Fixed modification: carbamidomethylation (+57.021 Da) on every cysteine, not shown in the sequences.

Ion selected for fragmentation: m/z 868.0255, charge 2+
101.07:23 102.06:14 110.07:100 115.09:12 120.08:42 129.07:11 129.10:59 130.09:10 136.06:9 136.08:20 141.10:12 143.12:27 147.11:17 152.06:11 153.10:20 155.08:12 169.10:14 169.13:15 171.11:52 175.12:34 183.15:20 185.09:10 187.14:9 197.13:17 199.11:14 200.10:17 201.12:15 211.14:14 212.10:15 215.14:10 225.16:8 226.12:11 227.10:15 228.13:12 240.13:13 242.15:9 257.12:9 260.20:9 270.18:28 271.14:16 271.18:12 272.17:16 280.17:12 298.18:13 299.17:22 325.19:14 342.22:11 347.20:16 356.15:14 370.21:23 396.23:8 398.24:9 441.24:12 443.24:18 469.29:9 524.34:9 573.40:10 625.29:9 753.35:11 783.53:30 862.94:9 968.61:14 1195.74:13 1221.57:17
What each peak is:
- 101.07: imm. Q
- 129.10: y1-H2O
- 130.09: y1-NH3
- 143.12: a2
- 147.11: y1
- 153.10: b2-H2O
- 171.11: b2
- 200.10: internal AGA
- 228.13: internal VAG
- 257.12: internal GAAG
- 260.20: y2
- 270.18: b3
- 271.14: internal AGAA
- 280.17: internal PLS-H2O
- 298.18: internal PLS
- 299.17: internal IGQ
- 396.23: internal IGQP
- 398.24: b5
- 524.34: internal PLSLL
- 573.40: y5
- 783.53: y7
- 968.61: y9
- 1195.74: y12
Match: AVVAGAAGGIGQPLSLLLK
Match probability: 99%
PTMs: none
Molecular formula: C79H139N21O22
Calculated monoisotopic mass: 1734.0404 Da
Mass error: -2.3 ppm
Cleavages seen: 9 of 18
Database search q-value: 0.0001
Species: Neurospora crassa
Measured neutral mass: 1734.036 Da
Residues whose order the peaks leave open: A1-V2, A4-G5, G8-I10, G11-Q12, P13-L14, S15-L17

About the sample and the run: Organism of origin: Neurospora crassa. Recorded for this sample: strain: FGSC 2489; genotype: wild type; medium: Vogel's salts, pre-grown on 2% sucrose; treatment: cellobiose; dose: 0.5%; time: 2 minute; extract: IMAC phosphopeptide enrichment. Enzymatic digestion was performed using trypsin. The mass spectrometer was Q Exactive.